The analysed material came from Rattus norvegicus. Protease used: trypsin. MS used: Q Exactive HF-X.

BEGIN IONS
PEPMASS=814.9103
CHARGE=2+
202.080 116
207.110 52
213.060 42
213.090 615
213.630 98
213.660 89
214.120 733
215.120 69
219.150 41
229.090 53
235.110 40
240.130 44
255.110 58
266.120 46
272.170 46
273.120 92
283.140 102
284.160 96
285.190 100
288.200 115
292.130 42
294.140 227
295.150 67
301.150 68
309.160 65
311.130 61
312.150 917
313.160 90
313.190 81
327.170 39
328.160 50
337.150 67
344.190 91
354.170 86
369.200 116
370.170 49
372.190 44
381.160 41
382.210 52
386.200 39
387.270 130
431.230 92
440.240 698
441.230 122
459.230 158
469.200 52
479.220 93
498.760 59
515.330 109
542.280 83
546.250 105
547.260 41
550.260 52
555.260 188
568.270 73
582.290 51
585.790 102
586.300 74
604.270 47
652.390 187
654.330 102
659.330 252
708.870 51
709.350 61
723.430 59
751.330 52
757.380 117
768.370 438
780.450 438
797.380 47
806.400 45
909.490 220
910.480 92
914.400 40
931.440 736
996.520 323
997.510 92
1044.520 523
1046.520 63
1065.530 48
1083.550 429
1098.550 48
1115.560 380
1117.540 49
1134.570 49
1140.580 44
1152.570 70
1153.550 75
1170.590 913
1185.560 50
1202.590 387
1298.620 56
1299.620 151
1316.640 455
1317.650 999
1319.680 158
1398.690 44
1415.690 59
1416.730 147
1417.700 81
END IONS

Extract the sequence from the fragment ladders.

With a charge of 2+, the precursor at m/z 814.9103 amounts to 1627.806 Da as a neutral molecule.

We read the y series from the C-terminus, starting from water plus a proton (19.018):
y2 288.200: +269.182 = possibly L/I + R
y3 387.270: +99.070 = V
y4 515.330: +128.060 = Q
y5 652.390: +137.060 = H
y6 723.430: +71.040 = A
y7 780.450: +57.020 = G
y8 909.490: +129.040 = E
y9 996.520: +87.030 = S
y10 1083.550: +87.030 = S
y11 1170.590: +87.040 = S
y12 1317.650: +147.060 = F
y13 1416.730: +99.080 = V
Remaining mass between the last y ion and MH+: 212.08 = possibly D + P

The b ions, taken from the N-terminus, build up from a proton (1.007):
b2 213.090: +212.083 = possibly D + P
b3 312.150: +99.060 = V
b4 459.230: +147.080 = F
b5 546.250: +87.020 = S

These steps get as far as <212.083>VFSSSEGAHQV<269.182>, leaving the gaps open.

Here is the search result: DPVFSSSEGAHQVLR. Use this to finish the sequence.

212.083 Da is DP, whose residues add up to 212.080.
269.182 Da is LR, whose residues add up to 269.185.
Whole peptide: calculated 1627.795 Da, measured 1627.806.

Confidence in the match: fairly high
Peak assignments: 288.200 = y2, 387.270 = y3, 515.330 = y4, 652.390 = y5, 723.430 = y6, 780.450 = y7, 909.490 = y8, 996.520 = y9, 498.760 = y9 2+, 1083.550 = y10, 542.280 = y10 2+, 1170.590 = y11, 585.790 = y11 2+, 1317.650 = y12, 659.330 = y12 2+, 1416.730 = y13, 708.870 = y13 2+, 757.380 = y14 2+, 213.090 = b2, 312.150 = b3, 459.230 = b4, 546.250 = b5, 382.210 = y7-NH3 2+, 1065.530 = y10-H2O, 1152.570 = y11-H2O, 1153.550 = y11-NH3, 1299.620 = y12-H2O, 1398.690 = y13-H2O, 294.140 = b3-H2O, 284.160 = a3, 431.230 = a4, 806.400 = parent-NH3 2+